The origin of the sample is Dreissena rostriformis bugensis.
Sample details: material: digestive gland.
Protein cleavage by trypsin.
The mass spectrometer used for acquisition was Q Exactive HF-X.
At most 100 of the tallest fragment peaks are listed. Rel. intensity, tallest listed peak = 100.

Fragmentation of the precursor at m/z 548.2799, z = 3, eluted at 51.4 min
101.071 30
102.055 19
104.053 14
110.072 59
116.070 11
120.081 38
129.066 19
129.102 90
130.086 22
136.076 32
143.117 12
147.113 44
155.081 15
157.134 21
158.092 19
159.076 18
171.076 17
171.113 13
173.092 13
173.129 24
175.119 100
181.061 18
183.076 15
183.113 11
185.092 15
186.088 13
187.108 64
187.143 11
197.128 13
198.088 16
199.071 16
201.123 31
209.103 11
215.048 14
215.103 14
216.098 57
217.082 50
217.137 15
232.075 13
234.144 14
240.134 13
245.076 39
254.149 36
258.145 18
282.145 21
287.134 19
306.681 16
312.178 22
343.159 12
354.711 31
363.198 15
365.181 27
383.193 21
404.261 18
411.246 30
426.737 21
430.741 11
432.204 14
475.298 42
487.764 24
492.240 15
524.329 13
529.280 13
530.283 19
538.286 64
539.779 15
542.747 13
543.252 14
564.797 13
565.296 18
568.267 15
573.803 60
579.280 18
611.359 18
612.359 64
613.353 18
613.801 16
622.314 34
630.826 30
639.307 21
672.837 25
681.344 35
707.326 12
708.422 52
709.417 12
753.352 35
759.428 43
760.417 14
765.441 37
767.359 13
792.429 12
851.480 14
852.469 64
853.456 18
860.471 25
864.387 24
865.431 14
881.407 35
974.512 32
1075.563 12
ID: [Gln->pyro-Glu]-QAVTNATNTFHATKR (confidence 0.99)
PTMs: cyclisation to pyroglutamate on the N-terminus; Formula: C70H111N23O23; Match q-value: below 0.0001; Precursor neutral mass: 1641.818 Da; Order not shown by the fragments: Q1-A2, T13-K14
Peak annotations:
| m/z | ion |
|---|---|
| 175.12 | y(1) |
| 538.29 | y(9)++ |
| 612.36 | y(5) |
| 573.80 | y(10)++ |
| 110.07 | imm H |
| 759.43 | y(6) |
| 475.30 | y(4) |
| 120.08 | imm F |
| 254.15 | a(3) |
| 681.34 | y(12)++ |
| 622.31 | y(11)-NH3++ |
| 974.51 | y(8) |
| 101.07 | imm Q |
| 630.83 | y(11)++ |
| 365.18 | b(4)-H2O |
| 860.47 | y(7) |
| 672.84 | y(12)-NH3++ |
| 487.76 | y(8)++ |
| 383.19 | b(4) |
| 282.15 | b(3) |
| 158.09 | y(1)-NH3 |
| 287.13 | int TNA |
| 565.30 | y(10)-NH3++ |
| 404.26 | y(3) |
| 306.68 | y(5)++ |
| 568.27 | b(6) |
| 183.08 | b(2) |
| 155.08 | a(2) |
| 529.28 | y(9)-H2O++ |
| 564.80 | y(10)-H2O++ |
| 1075.56 | y(9) |
| 430.74 | y(7)++ |